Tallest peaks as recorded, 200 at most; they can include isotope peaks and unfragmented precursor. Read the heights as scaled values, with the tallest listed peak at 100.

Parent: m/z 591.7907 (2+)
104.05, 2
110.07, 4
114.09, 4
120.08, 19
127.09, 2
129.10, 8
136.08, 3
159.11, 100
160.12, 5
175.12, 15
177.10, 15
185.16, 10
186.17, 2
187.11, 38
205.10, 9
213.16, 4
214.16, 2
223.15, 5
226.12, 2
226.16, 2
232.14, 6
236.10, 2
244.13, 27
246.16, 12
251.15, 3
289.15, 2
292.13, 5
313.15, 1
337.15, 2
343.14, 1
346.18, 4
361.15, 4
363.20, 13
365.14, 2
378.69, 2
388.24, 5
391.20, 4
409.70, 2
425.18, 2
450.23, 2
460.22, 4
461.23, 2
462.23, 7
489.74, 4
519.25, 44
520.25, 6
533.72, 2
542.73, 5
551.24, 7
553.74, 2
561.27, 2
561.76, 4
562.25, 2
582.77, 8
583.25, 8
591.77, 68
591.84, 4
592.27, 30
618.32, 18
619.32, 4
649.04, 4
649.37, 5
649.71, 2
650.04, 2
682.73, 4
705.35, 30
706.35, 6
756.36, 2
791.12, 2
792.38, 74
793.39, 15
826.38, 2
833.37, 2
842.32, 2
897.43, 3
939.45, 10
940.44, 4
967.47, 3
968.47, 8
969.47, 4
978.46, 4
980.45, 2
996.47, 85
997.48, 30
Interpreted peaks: 175.12 y1, 246.16 y2, 462.23 y4, 519.25 y5, 618.32 y6, 705.35 y7, 792.38 y8, 939.45 y9, 996.47 y10, 187.11 b2, 244.13 b3, 391.20 b4, 978.46 y10-H2O, 489.74 y10-H2O 2+, 226.12 b3-H2O, 460.22 b5-H2O, 159.11 a2, 363.20 a4, 177.10 internal-GF-CO, 205.10 internal-GF, 292.13 internal-GFS, 120.08 immonium F, 160.12 a2 isotope, 461.23 b5-H2O isotope, 520.25 y5 isotope, 619.32 y6 isotope, 706.35 y7 isotope, 793.39 y8 isotope, 940.44 y9 isotope, 997.48 y10 isotope
Putative peptide: SVGFSSVGSEAR, confident, 99%
Elemental formula: C49H79N15O19
Explained intensity: 69%
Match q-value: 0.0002
Source protein: Acetyl-coA carboxylase (BN1205_071180, V4YZX5)
Protein positions: 1747-1758
Organism: Toxoplasma gondii
Neutral mass: 1181.567 Da
Residues the ladder does not order: S1-V2, S9-E10

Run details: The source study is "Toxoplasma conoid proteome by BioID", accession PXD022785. The sample material stems from Toxoplasma gondii RH. About 2 billion tachyzoites given 150 µM biotin for 24 h, lysed in RIPA, streptavidin magnetic bead enrichment, on-bead trypsin digestion, C18 desalting; nano-UPLC C18 30-min gradient, Q Exactive DDA top-20 HCD, positive mode. Recorded for this sample: strain: RH Δku80 TATi; material: tachyzoites; treatment: biotin; dose: 150 µM; time: 24 h; medium: ED1 medium in human foreskin fibroblasts; extract: streptavidin pulldown. Proteins were cut into peptides with trypsin. Instrument | Q Exactive.